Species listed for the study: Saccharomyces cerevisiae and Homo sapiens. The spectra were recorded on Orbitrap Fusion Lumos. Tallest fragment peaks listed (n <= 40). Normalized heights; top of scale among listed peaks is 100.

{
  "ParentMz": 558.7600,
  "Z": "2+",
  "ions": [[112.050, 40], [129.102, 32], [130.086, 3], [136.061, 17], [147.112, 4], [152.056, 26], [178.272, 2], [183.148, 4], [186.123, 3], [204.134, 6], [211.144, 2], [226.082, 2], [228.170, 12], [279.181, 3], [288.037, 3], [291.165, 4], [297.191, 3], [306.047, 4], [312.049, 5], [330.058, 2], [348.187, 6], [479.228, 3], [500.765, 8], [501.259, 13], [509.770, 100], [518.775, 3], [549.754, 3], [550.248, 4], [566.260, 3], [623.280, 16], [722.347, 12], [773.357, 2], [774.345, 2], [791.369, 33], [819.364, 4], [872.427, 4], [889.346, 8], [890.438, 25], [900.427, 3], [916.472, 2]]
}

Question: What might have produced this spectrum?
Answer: KVS(ph)VGSMGSGK (firm, 99%)

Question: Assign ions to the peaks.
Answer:
m/z 129.102: y1-H2O
m/z 130.086: y1-NH3
m/z 147.112: y1
m/z 186.123: y2-H2O
m/z 204.134: y2
m/z 211.144: b2-NH3
m/z 228.170: b2
m/z 291.165: y3
m/z 297.191: b3-H3PO4
m/z 348.187: y4
m/z 479.228: y5
m/z 509.770: p-H3PO4++
m/z 549.754: p-H2O++
m/z 550.248: p-NH3++
m/z 566.260: y6
m/z 623.280: y7
m/z 722.347: y8
m/z 791.369: y9-H3PO4
m/z 872.427: b10-H3PO4
m/z 889.346: y9
m/z 890.438: y10-H3PO4

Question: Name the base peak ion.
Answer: m/z 509.770 is labelled p-H3PO4++, which refers to the whole peptide after loss of phosphoric acid.

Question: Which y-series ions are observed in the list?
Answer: y1, y2, y3, y4, y5, y6, y7, y8 and y9.

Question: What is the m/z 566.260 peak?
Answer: m/z: 566.260 | Ion: y6 | Description: the last 6 residues (SMGSGK), charge 1+